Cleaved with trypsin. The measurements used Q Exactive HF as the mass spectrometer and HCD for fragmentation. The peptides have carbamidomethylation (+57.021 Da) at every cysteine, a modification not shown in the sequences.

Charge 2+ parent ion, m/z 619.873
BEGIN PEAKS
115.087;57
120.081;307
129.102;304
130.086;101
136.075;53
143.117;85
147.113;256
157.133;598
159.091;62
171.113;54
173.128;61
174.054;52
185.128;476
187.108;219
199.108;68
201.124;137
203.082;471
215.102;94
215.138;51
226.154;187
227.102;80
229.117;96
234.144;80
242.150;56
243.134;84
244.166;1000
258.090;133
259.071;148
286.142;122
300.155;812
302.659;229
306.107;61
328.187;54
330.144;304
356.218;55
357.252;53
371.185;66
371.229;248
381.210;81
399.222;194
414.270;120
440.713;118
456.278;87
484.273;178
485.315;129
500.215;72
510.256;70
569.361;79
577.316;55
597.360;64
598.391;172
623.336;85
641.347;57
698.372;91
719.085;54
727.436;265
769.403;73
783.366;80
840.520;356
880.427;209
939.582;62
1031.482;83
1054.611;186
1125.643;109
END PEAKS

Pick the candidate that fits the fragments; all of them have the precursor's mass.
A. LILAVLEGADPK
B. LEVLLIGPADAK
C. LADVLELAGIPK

Answer: C
The b and y ion matches total 3 for A, 3 for B and 15 for C.

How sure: high
Explained peaks: 129.102 is y1-H2O; 130.086 is y1-NH3; 143.117 is GI-CO internal; 147.113 is y1; 157.133 is a2; 171.113 is GI internal; 185.128 is b2; 187.108 is DV-CO internal; 215.102 is DV internal; 215.138 is LE-CO internal; 226.154 is y2-H2O; 242.150 is LAG internal; 243.134 is LE internal; 244.166 is y2; 286.142 is ADV internal; 300.155 is b3; 328.187 is DVL internal; 356.218 is LEL internal; 357.252 is y3; 371.229 is a4; 381.210 is b4-H2O; 399.222 is b4; 414.270 is y4; 485.315 is y5; 598.391 is y6; 623.336 is b6-H2O; 641.347 is b6; 727.436 is y7; 840.520 is y8; 939.582 is y9; 1054.611 is y10; 1125.643 is y11